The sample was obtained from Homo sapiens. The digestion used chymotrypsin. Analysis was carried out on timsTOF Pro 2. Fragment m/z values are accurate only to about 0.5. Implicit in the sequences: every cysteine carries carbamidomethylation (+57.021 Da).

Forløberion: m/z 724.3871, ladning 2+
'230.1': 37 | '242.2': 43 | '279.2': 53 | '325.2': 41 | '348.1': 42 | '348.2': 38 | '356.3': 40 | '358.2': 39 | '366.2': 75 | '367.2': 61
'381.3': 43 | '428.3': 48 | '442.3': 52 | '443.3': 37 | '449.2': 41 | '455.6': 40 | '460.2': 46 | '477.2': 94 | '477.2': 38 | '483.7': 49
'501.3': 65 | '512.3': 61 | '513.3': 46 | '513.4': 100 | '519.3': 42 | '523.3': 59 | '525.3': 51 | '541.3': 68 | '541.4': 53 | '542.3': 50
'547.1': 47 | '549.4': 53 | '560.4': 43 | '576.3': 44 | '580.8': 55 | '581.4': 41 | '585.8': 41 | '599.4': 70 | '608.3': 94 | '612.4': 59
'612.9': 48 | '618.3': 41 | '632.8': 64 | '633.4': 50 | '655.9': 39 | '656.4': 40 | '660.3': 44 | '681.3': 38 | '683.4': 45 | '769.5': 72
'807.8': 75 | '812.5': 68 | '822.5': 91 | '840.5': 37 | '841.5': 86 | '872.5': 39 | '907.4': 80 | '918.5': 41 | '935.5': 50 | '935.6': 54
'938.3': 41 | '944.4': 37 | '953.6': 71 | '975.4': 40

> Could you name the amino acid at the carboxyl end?
L/I, leucine or isoleucine.

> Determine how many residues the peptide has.
14 residues in total.

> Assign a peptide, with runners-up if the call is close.
- AIGLSVADLIESM[Oxidation]L, firm, 99%

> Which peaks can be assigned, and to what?
242.2 [b3] | 279.2 [y2] | 366.2 [y3] | 442.3 [b5] | 523.3 [b6-H2O] | 541.3 [b6] | 608.3 [y5] | 612.4 [b7] | 840.5 [b9] | 907.4 [y8] | 953.6 [b10]

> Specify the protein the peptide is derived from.
L-lactate dehydrogenase B chain (LDHB, P07195), residues 252 to 265.